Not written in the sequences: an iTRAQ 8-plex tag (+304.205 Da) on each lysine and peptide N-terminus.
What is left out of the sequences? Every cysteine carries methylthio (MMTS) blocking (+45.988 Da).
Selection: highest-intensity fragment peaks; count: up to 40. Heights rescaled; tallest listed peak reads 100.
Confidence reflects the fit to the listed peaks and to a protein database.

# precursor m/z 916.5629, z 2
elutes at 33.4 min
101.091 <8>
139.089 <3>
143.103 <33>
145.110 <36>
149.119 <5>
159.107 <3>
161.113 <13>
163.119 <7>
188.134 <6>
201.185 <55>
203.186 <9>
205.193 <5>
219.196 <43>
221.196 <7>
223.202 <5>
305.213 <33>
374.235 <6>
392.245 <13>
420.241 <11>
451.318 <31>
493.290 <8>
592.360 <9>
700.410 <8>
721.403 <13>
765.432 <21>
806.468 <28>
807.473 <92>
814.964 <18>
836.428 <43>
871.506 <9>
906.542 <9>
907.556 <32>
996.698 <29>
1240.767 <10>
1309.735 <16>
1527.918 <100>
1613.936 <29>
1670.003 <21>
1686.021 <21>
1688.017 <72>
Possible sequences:
1. MREDLKK, probability 0.75
2. another sequence or form, probability 0.25
Observed mass: 1831.111 Da
Annotated peaks:
* 451.318 = y1 +K
* 996.698 = y3 +LK
* 1240.767 = y5 +ED
* 592.360 = b2 +MR
* 721.403 = b3 +E
* 836.428 = b4 +D
* 907.556 = prec-H2O^2+
* 305.213 = intact tag

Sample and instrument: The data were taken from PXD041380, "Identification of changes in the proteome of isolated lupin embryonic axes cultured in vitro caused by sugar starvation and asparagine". The study covers Lupinus albus and Lupinus mutabilis. Axes ground in liquid nitrogen, Tris buffer extraction, TCA/acetone precipitation, FASP digestion, iTRAQ 8plex labelling, pooled, high-pH reversed-phase fractionation (25 fractions), LC-MS/MS on Q Exactive. Experimental condition: material: embryonic axes; time: 96 h in vitro culture; medium: Heller medium. Proteins were proteolysed with trypsin. Which instrument? Q Exactive.